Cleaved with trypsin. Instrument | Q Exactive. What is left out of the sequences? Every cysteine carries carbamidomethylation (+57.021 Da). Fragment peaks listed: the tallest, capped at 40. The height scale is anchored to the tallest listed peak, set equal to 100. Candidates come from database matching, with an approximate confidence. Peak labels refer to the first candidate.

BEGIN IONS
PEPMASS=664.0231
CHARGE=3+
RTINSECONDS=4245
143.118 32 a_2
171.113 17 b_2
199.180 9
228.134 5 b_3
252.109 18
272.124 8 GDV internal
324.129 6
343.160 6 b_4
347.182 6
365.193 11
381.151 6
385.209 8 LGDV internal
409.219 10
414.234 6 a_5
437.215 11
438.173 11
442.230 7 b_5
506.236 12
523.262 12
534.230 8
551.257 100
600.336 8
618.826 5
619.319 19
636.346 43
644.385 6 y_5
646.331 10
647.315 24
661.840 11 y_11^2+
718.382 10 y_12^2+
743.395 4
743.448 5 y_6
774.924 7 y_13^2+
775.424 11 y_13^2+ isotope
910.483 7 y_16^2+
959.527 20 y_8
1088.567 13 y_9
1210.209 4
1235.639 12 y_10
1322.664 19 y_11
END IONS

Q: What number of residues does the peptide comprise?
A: A total of 18 residues.

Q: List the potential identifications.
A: GLGDVLISFESEVNNIRK - confident, 99%

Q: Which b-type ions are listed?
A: b2, b3, b4 and b5.

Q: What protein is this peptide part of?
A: Thiosulfate-binding protein (cysP, P16700), residues 209 to 226.

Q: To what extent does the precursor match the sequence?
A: Calculated m/z: 664.0250; error: -2.8 ppm.